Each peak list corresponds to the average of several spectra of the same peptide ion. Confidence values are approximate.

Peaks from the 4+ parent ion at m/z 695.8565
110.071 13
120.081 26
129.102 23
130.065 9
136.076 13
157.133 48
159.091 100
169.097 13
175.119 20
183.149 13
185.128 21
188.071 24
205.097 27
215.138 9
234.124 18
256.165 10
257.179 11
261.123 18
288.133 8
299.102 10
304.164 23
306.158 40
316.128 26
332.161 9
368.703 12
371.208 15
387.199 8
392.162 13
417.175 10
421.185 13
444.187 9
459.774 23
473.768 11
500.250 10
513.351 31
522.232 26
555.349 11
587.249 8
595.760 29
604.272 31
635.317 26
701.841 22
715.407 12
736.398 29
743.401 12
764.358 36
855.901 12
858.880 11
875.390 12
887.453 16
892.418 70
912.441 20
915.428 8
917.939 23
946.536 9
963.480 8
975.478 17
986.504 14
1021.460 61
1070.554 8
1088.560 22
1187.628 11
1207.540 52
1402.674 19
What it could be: {"KDEIIHPLPAYTPGFDGWDDPLRK": "probable"}
Formula: C129H190N32O37; Calculated monoisotopic mass: 2779.3970 Da; Matched intensity: 29%; Bond coverage: 6 of 23; Protein: Probable dimethyl sulfoxide reductase chain YnfF (ynfF, P77783); Residues: 659-682; Organism: Escherichia coli
Assigned peaks: imm(H) (110.071), imm(F) (120.081), y1-H2O (129.102), imm(Y) (136.076), imm(W) (159.091), y4++ (257.179), internal-PAY (332.161), b6++ (368.703), internal-PGFD (417.175), b8++ (473.768), y4 (513.351), y12++ (701.841), b6 (736.398), y6 (743.401), y16++ (917.939), b8 (946.536), y8 (986.504), y12 (1402.674)

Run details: The sample is from Escherichia coli. MS2 fragmentation method: HCD.